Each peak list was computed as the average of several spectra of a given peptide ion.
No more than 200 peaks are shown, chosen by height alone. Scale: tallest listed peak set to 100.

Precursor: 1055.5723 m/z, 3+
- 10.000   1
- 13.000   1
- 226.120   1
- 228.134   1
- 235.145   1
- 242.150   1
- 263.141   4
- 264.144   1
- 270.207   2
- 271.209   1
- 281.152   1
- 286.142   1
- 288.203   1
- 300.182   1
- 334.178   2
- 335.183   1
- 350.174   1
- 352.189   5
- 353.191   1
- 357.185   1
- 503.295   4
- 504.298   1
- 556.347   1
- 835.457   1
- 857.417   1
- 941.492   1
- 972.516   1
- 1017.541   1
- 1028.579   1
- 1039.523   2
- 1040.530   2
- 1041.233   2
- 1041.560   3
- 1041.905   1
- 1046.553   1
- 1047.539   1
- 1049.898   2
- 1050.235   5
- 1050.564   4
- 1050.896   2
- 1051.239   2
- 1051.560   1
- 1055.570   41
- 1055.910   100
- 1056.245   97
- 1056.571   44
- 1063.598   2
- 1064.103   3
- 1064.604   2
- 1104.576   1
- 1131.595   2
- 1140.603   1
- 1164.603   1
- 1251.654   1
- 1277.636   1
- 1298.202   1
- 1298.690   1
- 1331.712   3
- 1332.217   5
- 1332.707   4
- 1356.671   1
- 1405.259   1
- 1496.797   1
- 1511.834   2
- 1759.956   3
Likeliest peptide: RAEITPANADTVTREAVNQVIALLDSGALR (prob. 60%) / none of these (prob. 40%)
Peaks accounted for:
242.150 internal-GAL
288.203 y2
357.185 b3
503.295 y5
504.298 y5 13C
835.457 b8-H2O
1039.523 b10
1040.530 b10 13C
1049.898 precursor-NH3³⁺
1050.235 precursor-NH3³⁺ 13C
1050.564 precursor-NH3³⁺ 13C2
1050.896 precursor-NH3³⁺ 13C3
1055.570 precursor³⁺
1055.910 precursor³⁺ 13C
1056.245 precursor³⁺ 13C2
1056.571 precursor³⁺ 13C3
1063.598 y20²⁺
1064.103 y20²⁺ 13C
1064.604 y20²⁺ 13C2
1331.712 b25²⁺
1332.217 b25²⁺ 13C
1332.707 b25²⁺ 13C2
1496.797 b14

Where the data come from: The origin of the sample is Escherichia coli. Fragmentation method: HCD.